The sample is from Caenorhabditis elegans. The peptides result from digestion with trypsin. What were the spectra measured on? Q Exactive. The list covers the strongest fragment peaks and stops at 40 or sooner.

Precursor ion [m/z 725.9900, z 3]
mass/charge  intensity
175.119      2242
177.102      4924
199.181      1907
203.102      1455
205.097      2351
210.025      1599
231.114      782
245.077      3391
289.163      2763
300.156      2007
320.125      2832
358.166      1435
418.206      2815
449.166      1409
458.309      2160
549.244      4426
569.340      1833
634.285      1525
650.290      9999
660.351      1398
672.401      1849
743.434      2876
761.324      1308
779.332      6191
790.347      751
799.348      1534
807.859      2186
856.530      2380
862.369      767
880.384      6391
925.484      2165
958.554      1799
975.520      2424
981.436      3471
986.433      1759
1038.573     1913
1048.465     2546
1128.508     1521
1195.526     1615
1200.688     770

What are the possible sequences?
GFDELGGKDEFTTETMENR - 0.99

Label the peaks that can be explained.
175.12 is y1+, 177.10 is a2+, 203.10 is internal TT, 205.10 is b2+, 245.08 is internal DE, 289.16 is y2+, 300.16 is internal ELG, 320.13 is b3+, 418.21 is y3+, 449.17 is b4+, 549.24 is y4+, 650.29 is y5+, 761.32 is y6-H2O+, 779.33 is y6+, 799.35 is y14-NH3++, 807.86 is y14++, 862.37 is y7-H2O+, 880.38 is y7+, 981.44 is y8+, 986.43 is y17++, 1048.47 is b10+, 1128.51 is y9+, 1195.53 is b11+

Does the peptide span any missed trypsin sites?
Uncut after K8; total 1.